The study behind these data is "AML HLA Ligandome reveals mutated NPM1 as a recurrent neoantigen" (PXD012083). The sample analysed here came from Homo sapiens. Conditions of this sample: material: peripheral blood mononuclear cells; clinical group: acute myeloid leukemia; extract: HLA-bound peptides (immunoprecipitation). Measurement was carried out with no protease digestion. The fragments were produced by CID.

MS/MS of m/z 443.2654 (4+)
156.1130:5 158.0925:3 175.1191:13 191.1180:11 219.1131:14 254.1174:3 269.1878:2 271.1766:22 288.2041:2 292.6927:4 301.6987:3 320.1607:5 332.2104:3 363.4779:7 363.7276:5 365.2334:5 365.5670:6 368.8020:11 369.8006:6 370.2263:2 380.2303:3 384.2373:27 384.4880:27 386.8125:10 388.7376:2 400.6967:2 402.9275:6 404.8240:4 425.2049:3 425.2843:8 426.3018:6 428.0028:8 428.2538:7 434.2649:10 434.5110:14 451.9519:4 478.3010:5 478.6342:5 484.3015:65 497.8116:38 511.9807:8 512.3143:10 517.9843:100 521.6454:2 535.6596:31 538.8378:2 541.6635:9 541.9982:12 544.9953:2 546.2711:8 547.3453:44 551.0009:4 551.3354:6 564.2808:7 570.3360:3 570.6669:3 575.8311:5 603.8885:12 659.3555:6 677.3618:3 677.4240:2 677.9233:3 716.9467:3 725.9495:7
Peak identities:
301.6987  y5 2+
370.2263  y6 2+ +H
497.8116  y8 2+ +VR
332.2104  y8 3+
547.3453  y9 2+ +V
365.2334  y9 3+
603.8885  y10 2+ +L
402.9275  y10 3+
677.4240  y11 2+ +F
451.9519  y11 3+
725.9495  y12 2+ +P
484.3015  y12 3+
363.4779  y12 4+
517.9843  y13 3+ +T
388.7376  y13 4+
541.6635  y14 3+ +A
219.1131  b2 +FA
320.1607  b3 +T
564.2808  b5 +PF
677.3618  b6 +L
551.0009  b14 3+
292.6927  y5-H2O 2+
538.8378  y9-NH3 2+
716.9467  y12-H2O 2+
546.2711  b5-H2O
659.3555  b6-H2O
575.8311  b10-H2O 2+
191.1180  a2
363.7276  y12 4+ isotope
365.5670  y9 3+ isotope
541.9982  y14 3+ isotope
551.3354  b14 3+ isotope
677.9233  y11 2+ isotope
Peptide candidates:
  FATPFLVVRHQLLKT, probability 99%
Mods: none; Formula: C85H136N22O19; Monoisotopic mass: 1769.0352 Da; Precursor error: -1.5 ppm; Bond coverage: 10 of 14; Source protein: Cytochrome c oxidase subunit 7C, mitochondrial (COX7C, P15954); Position in protein: 49-63